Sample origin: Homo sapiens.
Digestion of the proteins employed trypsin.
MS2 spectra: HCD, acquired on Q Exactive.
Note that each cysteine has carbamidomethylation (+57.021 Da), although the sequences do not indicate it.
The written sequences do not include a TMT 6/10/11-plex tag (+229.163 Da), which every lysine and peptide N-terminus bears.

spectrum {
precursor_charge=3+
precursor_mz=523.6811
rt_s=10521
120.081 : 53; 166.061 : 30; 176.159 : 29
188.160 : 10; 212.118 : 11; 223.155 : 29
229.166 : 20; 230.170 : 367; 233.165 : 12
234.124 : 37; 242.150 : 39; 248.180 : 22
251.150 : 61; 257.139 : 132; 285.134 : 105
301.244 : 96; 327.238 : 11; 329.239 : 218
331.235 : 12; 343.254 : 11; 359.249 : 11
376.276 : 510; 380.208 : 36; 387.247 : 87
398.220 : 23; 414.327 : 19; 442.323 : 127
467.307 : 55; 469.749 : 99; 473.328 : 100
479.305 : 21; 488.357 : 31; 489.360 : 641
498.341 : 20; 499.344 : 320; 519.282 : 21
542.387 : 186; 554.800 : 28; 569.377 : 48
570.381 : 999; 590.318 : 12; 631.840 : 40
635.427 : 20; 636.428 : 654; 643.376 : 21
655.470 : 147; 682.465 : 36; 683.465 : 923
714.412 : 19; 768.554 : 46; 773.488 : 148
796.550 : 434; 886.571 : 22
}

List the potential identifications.
VLGALLHFLK, probability 0.99

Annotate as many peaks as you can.
b4 at 570.38; b5 at 683.47; y3 at 636.43; y2 at 489.36; y1 at 376.28; b6 at 796.55; tag ion at 230.17; b3 at 499.34; b1 at 329.24; a4 at 542.39; y4 at 773.49; a5 at 655.47; int HF-CO at 257.14; b2 at 442.32; int HF at 285.13; a1 at 301.24; y4 2+ at 387.25; int LH at 251.15; b7 2+ at 467.31; imm F at 120.08; a6 at 768.55; int LGA at 242.15; int LH-CO at 223.16; int LHF at 398.22; y5 at 886.57; a2 at 414.33; y1-NH3 at 359.25

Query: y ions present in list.
y1, y2, y3, y4 and y5.

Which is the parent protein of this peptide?
Protein 4.2 (EPB42, P16452), residues 214 to 223.

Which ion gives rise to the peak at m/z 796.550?
m/z 796.550 is due to b6, that is, the first 6 residues (VLGALL), charge 1+.